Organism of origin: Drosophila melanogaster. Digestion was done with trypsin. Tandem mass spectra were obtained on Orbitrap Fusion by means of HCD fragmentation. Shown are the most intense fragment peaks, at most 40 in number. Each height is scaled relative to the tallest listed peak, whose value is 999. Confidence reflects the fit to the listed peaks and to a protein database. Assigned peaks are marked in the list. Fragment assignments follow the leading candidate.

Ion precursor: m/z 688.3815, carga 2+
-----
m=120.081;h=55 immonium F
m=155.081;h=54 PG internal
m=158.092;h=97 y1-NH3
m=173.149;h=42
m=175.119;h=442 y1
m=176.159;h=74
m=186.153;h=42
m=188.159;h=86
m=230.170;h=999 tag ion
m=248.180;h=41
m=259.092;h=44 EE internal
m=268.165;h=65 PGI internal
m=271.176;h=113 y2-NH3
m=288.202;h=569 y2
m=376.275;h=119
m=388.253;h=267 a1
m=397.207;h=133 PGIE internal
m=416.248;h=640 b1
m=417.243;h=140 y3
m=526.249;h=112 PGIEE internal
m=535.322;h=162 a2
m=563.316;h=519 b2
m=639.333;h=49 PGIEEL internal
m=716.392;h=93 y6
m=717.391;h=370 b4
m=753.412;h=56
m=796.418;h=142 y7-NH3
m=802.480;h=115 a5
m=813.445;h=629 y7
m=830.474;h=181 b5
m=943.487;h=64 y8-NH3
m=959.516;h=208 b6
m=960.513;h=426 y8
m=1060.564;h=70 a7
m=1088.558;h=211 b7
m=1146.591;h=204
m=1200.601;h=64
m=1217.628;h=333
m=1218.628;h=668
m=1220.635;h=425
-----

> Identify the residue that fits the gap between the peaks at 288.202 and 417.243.
Measured gap 129.041 versus residue mass 129.043: a match to glutamate (E).

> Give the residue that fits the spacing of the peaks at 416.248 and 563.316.
They sit 147.068 apart, and that matches phenylalanine (F) (residue mass 147.068).

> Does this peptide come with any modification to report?
Yes, it is modified: a TMT 6/10/11-plex tag on the N-terminus.

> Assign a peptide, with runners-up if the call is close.
[TMT6plex]-WFPGIEELR
ID confidence: very high, 99%
Close rivals: none found

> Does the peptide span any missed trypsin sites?
No missed sites.

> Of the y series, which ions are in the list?
y1, y2, y3, y6, y7 and y8.

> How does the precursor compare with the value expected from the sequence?
The theoretical value, m/z 688.3822, yields a relative error of -1.0 ppm.

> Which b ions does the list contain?
b1, b2, b4, b5, b6 and b7.